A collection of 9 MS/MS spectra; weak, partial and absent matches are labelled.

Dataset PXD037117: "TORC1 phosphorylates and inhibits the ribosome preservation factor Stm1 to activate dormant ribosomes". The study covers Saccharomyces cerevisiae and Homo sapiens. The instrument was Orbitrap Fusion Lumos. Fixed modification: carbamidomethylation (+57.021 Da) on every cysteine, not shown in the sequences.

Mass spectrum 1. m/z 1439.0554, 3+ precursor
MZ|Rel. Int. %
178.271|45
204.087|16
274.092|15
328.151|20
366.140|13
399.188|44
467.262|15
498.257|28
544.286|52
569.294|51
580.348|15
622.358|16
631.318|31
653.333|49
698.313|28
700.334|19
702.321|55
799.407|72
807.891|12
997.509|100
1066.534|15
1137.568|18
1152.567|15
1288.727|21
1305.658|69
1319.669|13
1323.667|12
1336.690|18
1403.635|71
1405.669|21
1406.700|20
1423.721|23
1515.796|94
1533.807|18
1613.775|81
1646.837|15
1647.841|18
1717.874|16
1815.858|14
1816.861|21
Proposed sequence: not identified
Observed mass: 4314.144 Da

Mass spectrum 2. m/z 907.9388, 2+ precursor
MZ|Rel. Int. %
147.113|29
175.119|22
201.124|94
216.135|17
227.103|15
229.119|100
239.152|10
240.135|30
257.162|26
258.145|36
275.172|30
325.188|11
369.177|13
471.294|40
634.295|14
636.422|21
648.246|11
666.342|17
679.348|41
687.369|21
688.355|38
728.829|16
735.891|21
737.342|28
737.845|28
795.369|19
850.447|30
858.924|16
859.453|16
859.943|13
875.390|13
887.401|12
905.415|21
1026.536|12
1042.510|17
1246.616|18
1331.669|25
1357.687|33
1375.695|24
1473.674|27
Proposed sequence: unassigned
Observed mass: 1813.863 Da

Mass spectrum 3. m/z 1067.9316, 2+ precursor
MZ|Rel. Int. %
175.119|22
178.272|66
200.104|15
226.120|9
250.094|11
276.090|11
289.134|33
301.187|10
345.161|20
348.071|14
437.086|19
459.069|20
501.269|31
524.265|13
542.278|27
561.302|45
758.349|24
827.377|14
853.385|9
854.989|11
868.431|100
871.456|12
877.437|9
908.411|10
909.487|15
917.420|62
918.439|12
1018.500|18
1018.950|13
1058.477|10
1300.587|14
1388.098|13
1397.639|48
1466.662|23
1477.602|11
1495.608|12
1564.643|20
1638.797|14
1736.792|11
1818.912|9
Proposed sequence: unassigned
Observed mass: 2133.849 Da

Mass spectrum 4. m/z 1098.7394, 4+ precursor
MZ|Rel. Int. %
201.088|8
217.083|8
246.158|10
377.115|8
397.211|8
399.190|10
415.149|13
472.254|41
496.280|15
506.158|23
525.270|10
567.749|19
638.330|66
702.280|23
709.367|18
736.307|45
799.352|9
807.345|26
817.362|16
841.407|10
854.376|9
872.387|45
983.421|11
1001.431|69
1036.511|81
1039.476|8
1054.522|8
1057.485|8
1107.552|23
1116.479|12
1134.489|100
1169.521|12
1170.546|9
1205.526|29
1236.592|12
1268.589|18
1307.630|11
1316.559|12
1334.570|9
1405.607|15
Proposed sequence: none found
Observed mass: 4390.928 Da

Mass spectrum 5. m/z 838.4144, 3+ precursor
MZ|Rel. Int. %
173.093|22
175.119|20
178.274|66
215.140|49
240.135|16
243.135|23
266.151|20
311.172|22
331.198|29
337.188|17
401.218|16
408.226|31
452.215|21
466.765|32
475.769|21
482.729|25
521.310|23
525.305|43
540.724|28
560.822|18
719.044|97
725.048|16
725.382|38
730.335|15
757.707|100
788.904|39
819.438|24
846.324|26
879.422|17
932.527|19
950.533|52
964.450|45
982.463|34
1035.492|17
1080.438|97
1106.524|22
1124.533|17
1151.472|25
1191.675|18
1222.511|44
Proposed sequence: unidentified
Observed mass: 2512.221 Da

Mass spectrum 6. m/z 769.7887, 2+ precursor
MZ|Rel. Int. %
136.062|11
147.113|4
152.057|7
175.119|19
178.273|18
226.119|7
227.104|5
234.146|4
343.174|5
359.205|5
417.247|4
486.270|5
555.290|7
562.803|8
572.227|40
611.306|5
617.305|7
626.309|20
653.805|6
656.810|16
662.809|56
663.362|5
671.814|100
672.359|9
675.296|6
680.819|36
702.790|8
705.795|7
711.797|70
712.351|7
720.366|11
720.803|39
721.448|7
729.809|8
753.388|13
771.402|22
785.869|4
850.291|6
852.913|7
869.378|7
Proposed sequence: no reliable match
Observed mass: 1537.563 Da

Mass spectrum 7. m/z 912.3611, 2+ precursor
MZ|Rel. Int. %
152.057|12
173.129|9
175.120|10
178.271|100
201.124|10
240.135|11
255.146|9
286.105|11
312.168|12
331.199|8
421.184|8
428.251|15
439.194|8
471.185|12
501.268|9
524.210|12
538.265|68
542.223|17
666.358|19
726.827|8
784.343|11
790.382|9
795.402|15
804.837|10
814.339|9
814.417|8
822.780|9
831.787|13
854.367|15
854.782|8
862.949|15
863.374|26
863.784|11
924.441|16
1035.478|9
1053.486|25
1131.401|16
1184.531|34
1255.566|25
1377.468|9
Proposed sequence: GTDS(+79.97)QAMEEEKPEGHV (very likely, 95%)
Chemical formula: C70H111N20O33PS | Observed mass: 1822.708 Da
Fragment annotation:
255.146  y2
312.168  y3
538.265  y5
666.358  y6
795.402  y7
924.441  y8
1053.486  y9
1184.531  y10
1255.566  y11
1035.478  y9-H2O
726.827  y13-H3PO4^2
784.343  y14-H3PO4^2
471.185  b5-H3PO4
542.223  b6-H3PO4
804.837  b15-H3PO4^2
863.374  prec-H3PO4^2
421.184  internal PEGH

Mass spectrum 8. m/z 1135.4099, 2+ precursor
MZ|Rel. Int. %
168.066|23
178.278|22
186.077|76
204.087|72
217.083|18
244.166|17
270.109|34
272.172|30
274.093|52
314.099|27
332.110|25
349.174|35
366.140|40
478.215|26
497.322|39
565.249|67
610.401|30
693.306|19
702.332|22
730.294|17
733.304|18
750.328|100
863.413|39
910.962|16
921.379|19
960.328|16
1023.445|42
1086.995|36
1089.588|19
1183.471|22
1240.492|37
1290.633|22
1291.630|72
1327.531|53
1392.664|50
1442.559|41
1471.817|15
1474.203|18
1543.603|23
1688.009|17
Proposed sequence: DSELS(+79.97)DTDSGCCLGQSESDK (very likely, 95%)
Chemical formula: C82H133N24O45PS2 | Observed mass: 2268.805 Da
Fragment annotation:
349.174  y3
478.215  y4
565.249  y5
693.306  y6
750.328  y7
863.413  y8
1023.445  y9
1183.471  y10
1240.492  y11
1327.531  y12
1442.559  y13
1543.603  y14
332.110  b3
733.304  y7-NH3
314.099  b3-H2O
730.294  b7-H3PO4
217.083  internal SE

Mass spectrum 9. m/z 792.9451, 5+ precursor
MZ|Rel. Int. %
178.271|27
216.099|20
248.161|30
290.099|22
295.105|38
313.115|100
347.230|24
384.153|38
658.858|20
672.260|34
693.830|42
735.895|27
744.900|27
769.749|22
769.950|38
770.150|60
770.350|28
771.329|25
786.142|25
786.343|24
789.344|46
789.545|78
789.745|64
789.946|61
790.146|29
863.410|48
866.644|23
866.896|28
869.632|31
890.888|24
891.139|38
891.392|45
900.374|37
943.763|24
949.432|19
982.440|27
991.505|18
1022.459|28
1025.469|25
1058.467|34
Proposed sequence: unidentified
Observed mass: 3959.689 Da